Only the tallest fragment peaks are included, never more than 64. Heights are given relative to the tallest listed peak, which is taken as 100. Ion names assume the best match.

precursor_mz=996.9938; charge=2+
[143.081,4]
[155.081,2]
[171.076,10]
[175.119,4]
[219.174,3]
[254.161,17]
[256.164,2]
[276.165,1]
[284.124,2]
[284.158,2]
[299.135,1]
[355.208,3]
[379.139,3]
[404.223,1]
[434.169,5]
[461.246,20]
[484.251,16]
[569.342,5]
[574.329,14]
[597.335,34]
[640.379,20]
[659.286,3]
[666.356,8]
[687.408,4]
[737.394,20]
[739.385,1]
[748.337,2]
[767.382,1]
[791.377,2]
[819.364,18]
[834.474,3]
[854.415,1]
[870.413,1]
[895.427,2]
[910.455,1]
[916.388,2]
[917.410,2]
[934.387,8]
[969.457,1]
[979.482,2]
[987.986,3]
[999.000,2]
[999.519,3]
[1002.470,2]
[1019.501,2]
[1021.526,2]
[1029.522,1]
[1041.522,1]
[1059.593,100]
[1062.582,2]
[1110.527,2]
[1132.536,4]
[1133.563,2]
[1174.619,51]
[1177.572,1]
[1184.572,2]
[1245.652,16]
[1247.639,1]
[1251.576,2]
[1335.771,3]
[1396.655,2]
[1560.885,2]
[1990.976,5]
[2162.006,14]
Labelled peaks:
ion	m/z
y_1+	175.119
y_2+	276.165
y_4+	404.223
y_5+	461.246
y_6+	574.329
y_7+	687.408
y_8+	834.474
y_10+	1059.593
y_11+	1174.619
y_12+	1245.652
y_13+	1396.655
y_16++	870.413
b_2+	254.161
b_3+	355.208
b_4+	484.251
b_5+	597.335
b_6+	748.337
b_7+	819.364
b_8+	934.387
b_8-H2O+	916.388
a_5+	569.342
p-H2O++	987.986
internal ADP	284.124
Best candidate: RPTEIC[Trioxidation]ADPQFIIGGATR
Est. probability: 0.90
Mods: trioxidation on C6; Formula: C84H137N25O29S; Precursor mass error: -0.2 ppm; Matched intensity: 68%; Source protein: Calpain-2 catalytic subunit (CAPN2, P17655); Position in protein: 77-94; Organism: Homo sapiens; Observed mass: 1991.973 Da; Order not fixed by the main ion series: R1-P2, P9-Q10, G15-A16

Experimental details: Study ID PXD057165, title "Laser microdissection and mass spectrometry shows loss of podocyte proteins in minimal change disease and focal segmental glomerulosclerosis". The sample is from Homo sapiens. Sample details: material: kidney glomeruli (laser-microdissected, FFPE biopsy); clinical group: primary focal segmental glomerulosclerosis. Proteolysis: trypsin. Run on Q Exactive.